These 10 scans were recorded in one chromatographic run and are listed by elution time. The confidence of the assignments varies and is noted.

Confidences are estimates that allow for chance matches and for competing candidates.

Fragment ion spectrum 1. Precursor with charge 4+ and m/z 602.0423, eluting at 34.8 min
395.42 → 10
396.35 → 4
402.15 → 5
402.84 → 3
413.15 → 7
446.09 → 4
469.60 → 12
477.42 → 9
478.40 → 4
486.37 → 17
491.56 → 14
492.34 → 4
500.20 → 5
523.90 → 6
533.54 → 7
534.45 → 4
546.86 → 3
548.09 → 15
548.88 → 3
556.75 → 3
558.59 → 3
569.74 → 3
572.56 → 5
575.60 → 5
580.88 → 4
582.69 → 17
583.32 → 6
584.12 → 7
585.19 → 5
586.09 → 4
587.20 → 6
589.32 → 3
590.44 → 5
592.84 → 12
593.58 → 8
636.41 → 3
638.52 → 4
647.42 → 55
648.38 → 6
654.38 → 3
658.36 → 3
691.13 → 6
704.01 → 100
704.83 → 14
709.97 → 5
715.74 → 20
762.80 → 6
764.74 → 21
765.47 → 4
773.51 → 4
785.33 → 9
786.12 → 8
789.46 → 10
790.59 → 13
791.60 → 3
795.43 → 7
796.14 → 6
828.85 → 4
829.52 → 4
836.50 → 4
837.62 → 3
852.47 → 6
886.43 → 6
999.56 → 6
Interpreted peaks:
582.69	y9++
647.42	y10++ +E
704.01	y11++ +L
469.60	y11+++
715.74	y17+++
764.74	y18+++ +F
836.50	b7
999.56	b8 +Y
548.09	b9-H2O++
785.33	y12++ or y6-H2O
Leading candidate: LFRFANSYLEVM[+15.9949]N[+0.9840]ERENQK
Reliability: uncertain, 45%
Also possible: LFRFANSYLEVM[+15.9949]NERENQ[+0.9840]K (outside chance, 30%); LFRFANSYLEVM[+15.9949]NEREN[+0.9840]QK (outside chance, 20%)
Source protein: Uncharacterized protein YjlC (yjlC, O34633)
Residues: 122-140
Measured neutral mass: 2404.140 Da

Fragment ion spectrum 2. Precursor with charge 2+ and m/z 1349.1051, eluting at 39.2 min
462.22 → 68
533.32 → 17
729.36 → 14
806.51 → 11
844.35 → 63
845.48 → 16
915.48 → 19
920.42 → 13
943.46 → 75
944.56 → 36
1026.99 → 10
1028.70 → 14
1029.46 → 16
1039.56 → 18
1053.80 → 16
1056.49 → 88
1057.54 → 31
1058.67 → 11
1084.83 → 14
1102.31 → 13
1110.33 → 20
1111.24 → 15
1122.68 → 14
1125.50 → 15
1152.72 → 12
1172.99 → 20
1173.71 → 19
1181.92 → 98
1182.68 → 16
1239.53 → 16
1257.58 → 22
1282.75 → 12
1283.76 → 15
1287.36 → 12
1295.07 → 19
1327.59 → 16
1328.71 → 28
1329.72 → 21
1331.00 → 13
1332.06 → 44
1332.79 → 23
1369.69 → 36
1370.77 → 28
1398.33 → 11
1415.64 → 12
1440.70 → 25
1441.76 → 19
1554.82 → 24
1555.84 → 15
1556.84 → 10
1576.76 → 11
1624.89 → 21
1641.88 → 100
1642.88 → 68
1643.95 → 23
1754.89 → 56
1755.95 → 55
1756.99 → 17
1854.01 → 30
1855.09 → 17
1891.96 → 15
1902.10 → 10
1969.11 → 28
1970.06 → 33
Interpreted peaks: no assignments
Leading candidate: no reliable match
Measured neutral mass: 2696.196 Da

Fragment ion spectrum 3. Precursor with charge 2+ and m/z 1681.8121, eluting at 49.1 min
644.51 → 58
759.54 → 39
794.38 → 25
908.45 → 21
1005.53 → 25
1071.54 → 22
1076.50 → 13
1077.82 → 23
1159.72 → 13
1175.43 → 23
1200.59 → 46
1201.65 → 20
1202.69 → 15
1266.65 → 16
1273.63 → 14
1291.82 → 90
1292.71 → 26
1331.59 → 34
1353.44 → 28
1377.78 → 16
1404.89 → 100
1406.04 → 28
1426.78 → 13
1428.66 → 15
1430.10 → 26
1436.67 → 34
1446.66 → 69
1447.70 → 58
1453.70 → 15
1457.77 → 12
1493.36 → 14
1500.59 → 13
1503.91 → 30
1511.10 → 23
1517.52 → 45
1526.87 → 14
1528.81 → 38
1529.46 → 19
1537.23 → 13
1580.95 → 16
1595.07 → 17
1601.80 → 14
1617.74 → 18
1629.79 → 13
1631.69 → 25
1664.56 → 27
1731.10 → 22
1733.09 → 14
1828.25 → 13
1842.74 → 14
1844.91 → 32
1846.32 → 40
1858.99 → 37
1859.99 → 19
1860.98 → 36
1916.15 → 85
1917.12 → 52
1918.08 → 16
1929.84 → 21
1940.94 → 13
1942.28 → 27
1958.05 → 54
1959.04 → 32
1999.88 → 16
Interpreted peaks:
644.51	y6
759.54	y7 +D
1005.53	y9 +FV
1076.50	y10 +A
1291.82	y12 +SQ
1404.89	y13 +I
1503.91	y14 +V
1731.10	y16 +NL
1844.91	y17 +N
1916.15	y18 +A
1353.44	y24++
794.38	b8
908.45	b9 +N
1071.54	b10 +Y
1200.59	b11 +E
1331.59	b12 +M
1446.66	b13 +D
1517.52	b14 +A
1631.69	b15 +N
1858.99	b17 +NL
1958.05	b18 +V
1428.66	b13-H2O
1500.59	b14-NH3
1940.94	b18-NH3
1201.65	b11 M+1
1292.71	y12 M+1
1406.04	y13 M+1
1447.70	b13 M+1
1859.99	b17 M+1
1917.12	y18 M+1
1959.04	b18 M+1
Leading candidate: SAIANAEHNYEMDANNLVISQAFVDEGPTLK as its M+1 isotope
Reliability: secure, 98%
Mods: none
Source protein: Large ribosomal subunit protein uL22 (rplV, P42060)
Residues: 53-83
Measured neutral mass: 3361.610 Da (M+1 peak)
Residues the ladder does not order: S1-E7, N16-L17, S20-Q21, F23-V24, E26-K31

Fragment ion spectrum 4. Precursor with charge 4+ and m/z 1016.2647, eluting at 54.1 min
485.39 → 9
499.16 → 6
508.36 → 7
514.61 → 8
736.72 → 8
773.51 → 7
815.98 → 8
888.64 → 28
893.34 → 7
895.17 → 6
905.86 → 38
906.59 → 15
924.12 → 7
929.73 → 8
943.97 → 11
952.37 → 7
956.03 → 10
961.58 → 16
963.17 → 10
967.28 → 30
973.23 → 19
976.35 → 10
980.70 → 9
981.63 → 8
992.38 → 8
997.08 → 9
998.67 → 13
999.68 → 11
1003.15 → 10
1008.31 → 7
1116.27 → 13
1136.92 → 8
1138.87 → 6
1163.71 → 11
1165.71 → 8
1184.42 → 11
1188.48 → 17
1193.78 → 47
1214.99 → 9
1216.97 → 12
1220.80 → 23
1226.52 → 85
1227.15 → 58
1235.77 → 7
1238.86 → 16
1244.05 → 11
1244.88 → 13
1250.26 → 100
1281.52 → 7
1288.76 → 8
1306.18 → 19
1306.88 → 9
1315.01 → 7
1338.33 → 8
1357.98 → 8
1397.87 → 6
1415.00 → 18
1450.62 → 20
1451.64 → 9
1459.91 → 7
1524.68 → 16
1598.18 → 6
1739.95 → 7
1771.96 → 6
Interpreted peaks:
485.39	y5
929.73	y9
1163.71	y11 +FS
1281.52	y25++
1338.33	y26++ +L
893.34	b16++
1008.31	b18++ +ND
1188.48	b21++ +FLT
1216.97	b22++ +G
905.86	b25+++ +PNA
1415.00	b26++ +I
1450.62	b27++ +A
967.28	b27+++
1739.95	b32++
1226.52	b34+++ +VV
1250.26	b35+++ +A
1306.18	b37+++ +PA
Leading candidate: NTMTRRAVEQAELN[+0.9840]GLNDFLTGPNAIAFSTEDVVAPAK
Reliability: favoured, 65%
Measured neutral mass: 4061.030 Da

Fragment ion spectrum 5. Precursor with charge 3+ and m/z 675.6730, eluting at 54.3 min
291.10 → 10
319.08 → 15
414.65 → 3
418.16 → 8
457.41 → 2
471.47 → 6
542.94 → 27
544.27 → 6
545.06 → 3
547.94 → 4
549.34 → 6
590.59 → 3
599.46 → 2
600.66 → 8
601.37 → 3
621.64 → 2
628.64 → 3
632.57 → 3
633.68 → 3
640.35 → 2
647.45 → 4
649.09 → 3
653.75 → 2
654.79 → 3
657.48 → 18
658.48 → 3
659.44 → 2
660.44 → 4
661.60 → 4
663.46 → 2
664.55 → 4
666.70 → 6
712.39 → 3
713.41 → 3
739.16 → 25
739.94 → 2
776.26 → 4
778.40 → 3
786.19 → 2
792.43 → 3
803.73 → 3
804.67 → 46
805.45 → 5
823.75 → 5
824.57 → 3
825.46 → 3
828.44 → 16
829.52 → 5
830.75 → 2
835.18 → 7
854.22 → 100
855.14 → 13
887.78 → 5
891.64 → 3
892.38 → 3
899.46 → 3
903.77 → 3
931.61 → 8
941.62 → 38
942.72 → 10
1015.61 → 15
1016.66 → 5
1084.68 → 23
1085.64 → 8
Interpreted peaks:
544.27	y9++
657.48	y11++ +II
739.16	y12++ +Y
804.67	y13++ +M
854.22	y14++ +V
319.08	b2 +[+26.0157]-YE
418.16	b3 +V
549.34	b4 +M
712.39	b5 +Y
547.94	b8++ +IIR
291.10	a2
Leading candidate: [+26.0157]-YEVMYIIRPNIDEESK
Reliability: probable, 85%
Mods: an acetaldehyde adduct on the N-terminus
Source protein: Small ribosomal subunit protein bS6 (rpsF, P21468)
Residues: 4-19
Measured neutral mass: 2023.997 Da
Residues the ladder does not order: Y1-E2, P9-K16

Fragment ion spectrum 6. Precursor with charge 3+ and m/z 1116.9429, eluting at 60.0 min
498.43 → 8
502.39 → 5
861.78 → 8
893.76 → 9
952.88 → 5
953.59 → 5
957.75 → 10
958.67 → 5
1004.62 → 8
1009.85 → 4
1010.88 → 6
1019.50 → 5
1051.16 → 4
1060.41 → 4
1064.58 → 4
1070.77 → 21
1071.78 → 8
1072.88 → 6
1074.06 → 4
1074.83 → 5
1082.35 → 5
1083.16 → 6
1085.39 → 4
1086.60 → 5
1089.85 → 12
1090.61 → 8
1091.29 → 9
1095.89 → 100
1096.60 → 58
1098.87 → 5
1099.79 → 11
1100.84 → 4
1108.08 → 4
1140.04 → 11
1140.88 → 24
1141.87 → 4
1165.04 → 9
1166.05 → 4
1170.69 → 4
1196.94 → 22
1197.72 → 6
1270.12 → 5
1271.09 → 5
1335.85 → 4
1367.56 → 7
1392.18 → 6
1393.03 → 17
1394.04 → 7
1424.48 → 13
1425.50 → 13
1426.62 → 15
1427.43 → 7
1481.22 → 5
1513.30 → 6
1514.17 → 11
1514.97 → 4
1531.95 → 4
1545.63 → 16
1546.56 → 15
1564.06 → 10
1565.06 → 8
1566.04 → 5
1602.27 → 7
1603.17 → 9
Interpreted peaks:
502.39	y4
957.75	y9
1070.77	y10 +L
893.76	y16++
1051.16	y19++ +TVD
1426.62	y26++
498.43	b4
1564.06	b14
1140.04	b20++
1196.94	b21++ +L
1424.48	b26++
1481.22	b27++ +I
1545.63	b28++ +E
958.67	y9 M+1
1071.78	y10 M+1
1565.06	b14 M+1
Leading candidate: RLIDIVNPTPQ[+0.9840]TVDALM[+15.9949]RLDLPSGVDIEIK
Reliability: outside chance, 30%
Also possible: RLIDIVN[+0.9840]PTPQTVDALM[+15.9949]RLDLPSGVDIEIK (outside chance, 5%)
Measured neutral mass: 3347.807 Da

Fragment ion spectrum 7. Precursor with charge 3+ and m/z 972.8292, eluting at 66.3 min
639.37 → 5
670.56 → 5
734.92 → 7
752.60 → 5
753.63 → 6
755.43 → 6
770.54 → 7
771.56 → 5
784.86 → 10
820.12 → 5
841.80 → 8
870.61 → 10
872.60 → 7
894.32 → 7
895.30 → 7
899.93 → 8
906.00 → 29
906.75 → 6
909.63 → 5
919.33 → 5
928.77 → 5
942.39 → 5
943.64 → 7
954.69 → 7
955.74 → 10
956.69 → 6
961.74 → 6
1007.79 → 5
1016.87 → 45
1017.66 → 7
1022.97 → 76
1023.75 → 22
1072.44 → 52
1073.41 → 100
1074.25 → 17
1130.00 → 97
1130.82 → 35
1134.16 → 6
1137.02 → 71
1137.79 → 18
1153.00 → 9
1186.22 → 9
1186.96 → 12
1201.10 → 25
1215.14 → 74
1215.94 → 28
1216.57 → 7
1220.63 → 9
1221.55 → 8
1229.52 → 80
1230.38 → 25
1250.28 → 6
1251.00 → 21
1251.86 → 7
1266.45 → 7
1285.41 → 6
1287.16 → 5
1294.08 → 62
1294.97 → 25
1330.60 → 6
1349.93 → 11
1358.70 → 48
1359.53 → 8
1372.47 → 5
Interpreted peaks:
955.74	y9
784.86	y15++
841.80	y16++ +I
906.00	y17++ +E
1022.97	y19++ +SF
1072.44	y20++ +V
1137.02	y21++ +E
1201.10	y22++ +Q
1229.52	y23++ +G
1294.08	y24++ +E
1358.70	y25++ +E
1130.00	b21++
1220.63	y23-H2O++
942.39	b9-NH3
1330.60	b12-H2O
956.69	y9 M+1
Leading candidate: SLEEGQEVSFEIVEGN[+0.9840]RGPQASNVVKL
Reliability: outside chance, 35%
Also possible: SLEEGQEVSFEIVEGNRGPQ[+0.9840]ASNVVKL (outside chance, 30%); SLEEGQEVSFEIVEGNRGPQASN[+0.9840]VVKL (outside chance, 25%)
Source protein: Cold shock protein CspD (cspD, P51777)
Residues: 40-66
Measured neutral mass: 2915.466 Da

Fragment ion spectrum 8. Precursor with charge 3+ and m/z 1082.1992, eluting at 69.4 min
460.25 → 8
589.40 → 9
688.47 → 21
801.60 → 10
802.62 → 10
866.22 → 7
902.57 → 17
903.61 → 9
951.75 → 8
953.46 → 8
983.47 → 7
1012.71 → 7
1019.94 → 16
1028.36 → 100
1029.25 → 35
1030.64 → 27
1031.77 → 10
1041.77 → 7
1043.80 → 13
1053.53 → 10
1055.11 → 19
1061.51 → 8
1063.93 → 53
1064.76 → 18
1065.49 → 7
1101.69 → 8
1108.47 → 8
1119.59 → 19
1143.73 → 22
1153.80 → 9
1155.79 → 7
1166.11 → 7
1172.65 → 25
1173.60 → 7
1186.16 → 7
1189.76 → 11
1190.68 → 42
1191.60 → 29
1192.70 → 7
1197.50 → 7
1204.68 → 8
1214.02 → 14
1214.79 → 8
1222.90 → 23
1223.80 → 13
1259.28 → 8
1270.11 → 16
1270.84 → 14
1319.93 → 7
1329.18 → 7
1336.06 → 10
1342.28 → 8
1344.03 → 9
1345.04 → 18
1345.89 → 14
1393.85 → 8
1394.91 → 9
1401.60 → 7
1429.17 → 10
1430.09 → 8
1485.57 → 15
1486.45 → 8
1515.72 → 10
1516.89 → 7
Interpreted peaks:
460.25	y4
589.40	y5 +E
688.47	y6 +V
801.60	y7 +I
902.57	y8 +T
1030.64	y9 +Q
1143.73	y10 +L
1214.79	y11 +A
866.22	y16++
1028.36	y19++ +PN[+0.9840]L
1063.93	y20++ +A
1166.11	y22++ +GF
1259.28	y24++ +EG
1394.91	y27++ +VGD
1401.60	b15
951.75	b20++
1222.90	b25++
1485.57	b30++
1012.71	y9-H2O
1055.11	y20-H2O++
953.46	b11-H2O
1270.11	b26-H2O++
1319.93	b27-H2O++
903.61	y8 M+1
1031.77	y9 M+1
Leading candidate: GLNTAVGDEGGFAPN[+0.9840]LGSNEEALQTIVEAIEK
Reliability: outside chance, 35%
Also possible: GLN[+0.9840]TAVGDEGGFAPNLGSNEEALQTIVEAIEK (outside chance, 10%); GLNTAVGDEGGFAPNLGSN[+0.9840]EEALQTIVEAIEK (outside chance, 10%)
Measured neutral mass: 3243.576 Da

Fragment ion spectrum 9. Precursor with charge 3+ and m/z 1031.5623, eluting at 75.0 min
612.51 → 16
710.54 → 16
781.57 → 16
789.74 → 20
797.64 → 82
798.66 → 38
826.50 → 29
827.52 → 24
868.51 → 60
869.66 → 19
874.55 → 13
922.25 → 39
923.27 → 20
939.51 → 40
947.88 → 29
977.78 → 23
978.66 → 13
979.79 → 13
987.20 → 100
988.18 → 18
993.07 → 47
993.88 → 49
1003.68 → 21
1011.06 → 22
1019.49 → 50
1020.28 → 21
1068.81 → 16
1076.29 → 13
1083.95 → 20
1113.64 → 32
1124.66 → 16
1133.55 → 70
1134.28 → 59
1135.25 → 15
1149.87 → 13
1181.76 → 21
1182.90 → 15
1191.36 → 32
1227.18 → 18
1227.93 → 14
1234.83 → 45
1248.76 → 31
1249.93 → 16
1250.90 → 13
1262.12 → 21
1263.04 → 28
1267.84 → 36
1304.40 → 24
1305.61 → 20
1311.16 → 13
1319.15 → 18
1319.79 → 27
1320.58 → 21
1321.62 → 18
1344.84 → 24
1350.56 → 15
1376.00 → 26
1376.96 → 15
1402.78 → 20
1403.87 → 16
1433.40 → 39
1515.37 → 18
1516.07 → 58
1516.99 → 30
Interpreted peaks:
797.64	y7
868.51	y8 +A
939.51	y9 +A
1181.76	y11 +IE
789.74	y15++
874.55	b8
1003.68	b9 +E
1402.78	b13
1068.81	y10 or b20-H2O++
798.66	y7 M+1
869.66	y8 M+1
1182.90	y11 M+1
1403.87	b13 M+1
Leading candidate: [+26.0157]-IGMTQVFAENGDLIPVTVIEAAPNVVLQK
Reliability: outside chance, 35%
Measured neutral mass: 3091.665 Da

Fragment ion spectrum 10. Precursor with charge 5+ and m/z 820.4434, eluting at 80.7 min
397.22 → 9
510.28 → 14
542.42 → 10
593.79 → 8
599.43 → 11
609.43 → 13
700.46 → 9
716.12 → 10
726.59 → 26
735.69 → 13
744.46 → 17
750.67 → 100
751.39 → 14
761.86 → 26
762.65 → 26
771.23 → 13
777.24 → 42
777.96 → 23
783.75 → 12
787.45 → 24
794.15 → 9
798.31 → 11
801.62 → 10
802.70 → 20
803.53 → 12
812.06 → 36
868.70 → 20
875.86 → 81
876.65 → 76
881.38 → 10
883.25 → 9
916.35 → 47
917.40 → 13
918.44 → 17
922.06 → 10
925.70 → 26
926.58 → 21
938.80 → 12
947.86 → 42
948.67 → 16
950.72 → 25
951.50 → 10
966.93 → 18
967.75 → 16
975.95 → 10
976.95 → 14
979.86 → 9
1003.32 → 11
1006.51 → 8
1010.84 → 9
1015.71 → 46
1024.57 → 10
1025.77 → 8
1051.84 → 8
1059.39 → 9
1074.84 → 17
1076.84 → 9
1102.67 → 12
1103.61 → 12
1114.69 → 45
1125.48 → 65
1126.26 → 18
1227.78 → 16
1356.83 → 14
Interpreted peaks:
726.59	y13++
875.86	y16++ +VEA
925.70	y17++ +V
1102.67	y21++
735.69	y21+++
397.22	b4
1024.57	b21++
510.28	y4-NH3
1015.71	b21-H2O++
Leading candidate: ALIVTADANEAVALSARNIPGVTVVEAN[+0.9840]GINVLDVVNHEK as its M+1 isotope
Reliability: favoured, 65%
Also possible: ALIVTADANEAVALSARN[+0.9840]IPGVTVVEAN[+0.9840]GINVLDVVNHEK (outside chance, 5%); ALIVTADAN[+0.9840]EAVALSARNIPGVTVVEAN[+0.9840]GINVLDVVNHEK (outside chance, 5%)
Measured neutral mass: 4097.181 Da (M+1 peak)

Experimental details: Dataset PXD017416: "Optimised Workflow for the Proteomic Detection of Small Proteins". Material from Bacillus subtilis subsp. subtilis str. 168 was analysed. Sample conditions: strain: 168 trp+; material: cells (intracellular proteins); extract: Lys-C digest; method: LTQ Orbitrap Elite, CID. Fragmentation was carried out by CID. Fragment masses are of low resolution, good to about 0.5 m/z.